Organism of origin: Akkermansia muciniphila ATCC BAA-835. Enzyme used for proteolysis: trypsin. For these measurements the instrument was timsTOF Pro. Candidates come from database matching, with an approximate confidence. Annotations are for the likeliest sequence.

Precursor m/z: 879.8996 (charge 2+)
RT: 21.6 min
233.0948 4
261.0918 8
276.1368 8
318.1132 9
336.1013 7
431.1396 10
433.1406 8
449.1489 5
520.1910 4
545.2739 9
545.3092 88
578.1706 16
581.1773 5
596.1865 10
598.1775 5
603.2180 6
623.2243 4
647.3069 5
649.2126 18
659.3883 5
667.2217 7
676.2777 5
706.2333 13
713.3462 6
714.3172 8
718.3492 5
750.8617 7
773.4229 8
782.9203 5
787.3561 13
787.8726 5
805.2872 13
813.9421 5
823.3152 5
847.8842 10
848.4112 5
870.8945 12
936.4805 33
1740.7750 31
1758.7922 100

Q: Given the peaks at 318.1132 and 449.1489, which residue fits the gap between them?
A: Difference 131.0357, in line with methionine (M) (residue mass 131.0405).

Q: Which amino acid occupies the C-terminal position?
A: Lysine [K].

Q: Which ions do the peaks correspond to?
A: 545.3092 y5; 773.4229 y7 +DI; 936.4805 y8 +Y; 261.0918 b2 +EM; 318.1132 b3 +G; 449.1489 b4 +M; 596.1865 b5 +M[Oxidation]; 667.2217 b6 +A; 823.3152 b8 +GV; 647.3069 y12-NH3 2+; 431.1396 b4-H2O; 578.1706 b5-H2O; 649.2126 b6-H2O; 706.2333 b7-H2O; 233.0948 a2; 870.8945 precursor-H2O 2+; 1758.7922 precursor; 336.1013 int. GMM[Oxidation]

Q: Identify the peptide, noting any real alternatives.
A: EMGMM[Oxidation]AGVYDIPGIMK
Probability correct: 0.99

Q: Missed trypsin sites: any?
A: No, none.

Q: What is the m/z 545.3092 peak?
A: mz=545.3092; ion=y5; description=the last 5 residues (PGIMK), charge 1+

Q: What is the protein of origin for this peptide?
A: Uncharacterized protein (Amuc_0513, B2UNY1), residues 72 to 87.